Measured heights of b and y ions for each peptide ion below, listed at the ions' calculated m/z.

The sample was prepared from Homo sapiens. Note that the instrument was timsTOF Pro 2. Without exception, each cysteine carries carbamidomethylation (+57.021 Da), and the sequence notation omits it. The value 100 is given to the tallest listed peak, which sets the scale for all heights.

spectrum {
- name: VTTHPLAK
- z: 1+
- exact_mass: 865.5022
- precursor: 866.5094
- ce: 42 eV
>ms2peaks
428.287 (16) y4
439.230 (100) b4
536.283 (16) b5
565.346 (43) y5
649.367 (22) b6
666.393 (36) y6
720.404 (34) b7
767.441 (75) y7
}

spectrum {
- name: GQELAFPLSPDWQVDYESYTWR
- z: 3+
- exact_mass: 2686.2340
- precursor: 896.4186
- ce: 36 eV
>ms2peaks
315.130 (12) b3
361.198 (10) y2
428.214 (19) b4
462.246 (22) y3
499.251 (19) b5
502.727 (15) y7^2
560.241 (26) y8^2
609.775 (36) y9^2
625.309 (25) y4
646.320 (100) b6
712.341 (24) y5
743.372 (16) b7
766.844 (17) y11^2
841.384 (35) y6
856.456 (9) b8
872.884 (31) y13^2
916.400 (33) y14^2
943.488 (9) b9
972.942 (15) y15^2
1004.447 (9) y7
1021.468 (35) y16^2
1095.002 (20) y17^2
1119.474 (5) y8
1130.521 (17) y18^2
1155.568 (9) b11
1218.543 (20) y9
1251.584 (17) y20^2
1341.647 (5) b12
}

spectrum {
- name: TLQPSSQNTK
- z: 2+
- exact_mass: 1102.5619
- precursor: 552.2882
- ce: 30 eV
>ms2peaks
343.198 (18) b3
362.203 (16) y3
490.262 (25) y4
577.294 (30) y5
664.326 (25) y6
761.379 (100) y7
889.437 (23) y8
}

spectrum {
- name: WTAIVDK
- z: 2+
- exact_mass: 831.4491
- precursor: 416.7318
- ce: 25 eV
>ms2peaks
262.140 (60) y2
288.134 (26) b2
359.171 (39) b3
361.208 (63) y3
474.292 (39) y4
545.329 (100) y5
646.377 (92) y6
}